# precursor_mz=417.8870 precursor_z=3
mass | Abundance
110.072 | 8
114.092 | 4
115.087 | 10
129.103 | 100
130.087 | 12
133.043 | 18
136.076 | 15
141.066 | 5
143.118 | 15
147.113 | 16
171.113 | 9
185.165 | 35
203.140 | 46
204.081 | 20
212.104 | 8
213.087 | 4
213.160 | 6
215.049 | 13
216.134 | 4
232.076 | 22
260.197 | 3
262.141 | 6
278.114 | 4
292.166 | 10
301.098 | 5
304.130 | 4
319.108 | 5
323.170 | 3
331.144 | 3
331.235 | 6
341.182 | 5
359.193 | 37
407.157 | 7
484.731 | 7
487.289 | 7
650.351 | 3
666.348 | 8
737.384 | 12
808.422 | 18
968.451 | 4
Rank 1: IVAC(cam)ASYKPDK
Reliability: very high, 99%
Chemical formula: C55H90N14O17S; Matched intensity: 60%; Protein's organism: Equus caballus; Precursor neutral mass: 1250.639 Da
Matched peaks:
129.103 y1-H2O
130.087 y1-NH3
133.043 immonium C(cam)
136.076 immonium Y
147.113 y1
185.165 a2
213.160 b2
262.141 y2
301.098 int(C(cam)AS-H2O)
319.108 int(C(cam)AS)
331.144 int(VAC(cam))
341.182 y3-H2O
359.193 y3
484.731 y8²⁺
487.289 y4
650.351 y5
737.384 y6
808.422 y7
968.451 y8

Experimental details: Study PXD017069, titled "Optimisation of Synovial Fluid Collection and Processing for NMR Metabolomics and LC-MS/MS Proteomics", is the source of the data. The sample originates from Equus caballus. Conditions of this sample: material: synovial fluid; digestion: Lys-C then trypsin. Cleavage enzyme: trypsin. Instrument = Q Exactive.